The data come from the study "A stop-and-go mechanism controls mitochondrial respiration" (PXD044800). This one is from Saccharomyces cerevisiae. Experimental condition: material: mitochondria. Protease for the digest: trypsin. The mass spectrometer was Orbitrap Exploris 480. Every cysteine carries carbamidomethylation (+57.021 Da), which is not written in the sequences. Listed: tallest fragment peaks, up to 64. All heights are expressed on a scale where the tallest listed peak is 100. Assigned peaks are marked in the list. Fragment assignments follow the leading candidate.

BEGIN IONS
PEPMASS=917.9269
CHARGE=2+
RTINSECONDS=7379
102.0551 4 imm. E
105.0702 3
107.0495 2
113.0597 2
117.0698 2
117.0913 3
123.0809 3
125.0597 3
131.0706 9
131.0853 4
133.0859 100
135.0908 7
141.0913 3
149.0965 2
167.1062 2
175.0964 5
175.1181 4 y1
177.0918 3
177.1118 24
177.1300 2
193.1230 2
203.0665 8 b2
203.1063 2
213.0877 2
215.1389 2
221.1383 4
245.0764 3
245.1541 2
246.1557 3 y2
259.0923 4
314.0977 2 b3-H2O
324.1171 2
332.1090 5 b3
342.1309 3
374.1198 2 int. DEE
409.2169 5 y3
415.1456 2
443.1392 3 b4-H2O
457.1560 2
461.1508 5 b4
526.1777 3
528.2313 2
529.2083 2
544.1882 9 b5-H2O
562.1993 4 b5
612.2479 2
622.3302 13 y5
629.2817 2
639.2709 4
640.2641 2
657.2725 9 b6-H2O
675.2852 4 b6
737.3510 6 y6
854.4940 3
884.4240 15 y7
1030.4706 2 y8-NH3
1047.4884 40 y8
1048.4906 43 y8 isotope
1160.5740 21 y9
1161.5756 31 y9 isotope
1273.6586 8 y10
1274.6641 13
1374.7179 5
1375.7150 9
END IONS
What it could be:
  SDEETLIYFDNVYAR, firm
Mods: none
Elemental formula: C82H119N19O29
Monoisotopic mass: 1833.8421 Da
Mass error: -1.6 ppm
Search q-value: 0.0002
Organism: Saccharomyces cerevisiae
Measured neutral mass: 1833.839 Da
Residues the ladder does not order: S1-D2, N11-V12